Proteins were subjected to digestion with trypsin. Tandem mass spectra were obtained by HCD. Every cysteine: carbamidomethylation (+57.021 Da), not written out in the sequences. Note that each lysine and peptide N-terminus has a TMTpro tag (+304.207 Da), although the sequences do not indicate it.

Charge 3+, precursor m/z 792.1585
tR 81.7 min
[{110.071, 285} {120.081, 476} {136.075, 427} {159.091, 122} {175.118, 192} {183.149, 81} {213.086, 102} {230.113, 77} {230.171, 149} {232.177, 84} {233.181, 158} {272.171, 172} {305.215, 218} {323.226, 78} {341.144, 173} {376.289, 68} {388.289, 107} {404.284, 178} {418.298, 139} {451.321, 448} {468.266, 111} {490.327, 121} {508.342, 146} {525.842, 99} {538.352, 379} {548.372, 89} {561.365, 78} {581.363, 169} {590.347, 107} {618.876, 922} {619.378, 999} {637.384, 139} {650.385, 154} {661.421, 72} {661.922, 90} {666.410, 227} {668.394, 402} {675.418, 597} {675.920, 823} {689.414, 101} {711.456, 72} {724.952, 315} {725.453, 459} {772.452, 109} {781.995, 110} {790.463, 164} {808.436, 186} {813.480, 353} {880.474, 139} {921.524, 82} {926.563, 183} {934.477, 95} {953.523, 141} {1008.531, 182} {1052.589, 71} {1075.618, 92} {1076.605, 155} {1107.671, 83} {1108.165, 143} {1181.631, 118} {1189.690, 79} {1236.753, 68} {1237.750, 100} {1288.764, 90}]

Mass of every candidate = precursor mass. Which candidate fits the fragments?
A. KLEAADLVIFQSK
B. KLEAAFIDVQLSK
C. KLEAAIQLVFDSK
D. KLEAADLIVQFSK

Answer: A
Looking at matched b and y ions, we get 12 for A, 5 for B, 5 for C and 9 for D.

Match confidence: near certain
Identified fragments:
120.08  imm(F)
305.22  whole tag
451.32  y1
490.33  b3²⁺
525.84  b4²⁺
538.35  y2
561.37  b5²⁺
618.88  b6²⁺
619.38  b6²⁺ M+1
666.41  y3
675.42  b7²⁺
675.92  b7²⁺ M+1
724.95  b8²⁺
725.45  b8²⁺ M+1
813.48  y4
926.56  y5
1236.75  b6
1237.75  b6 M+1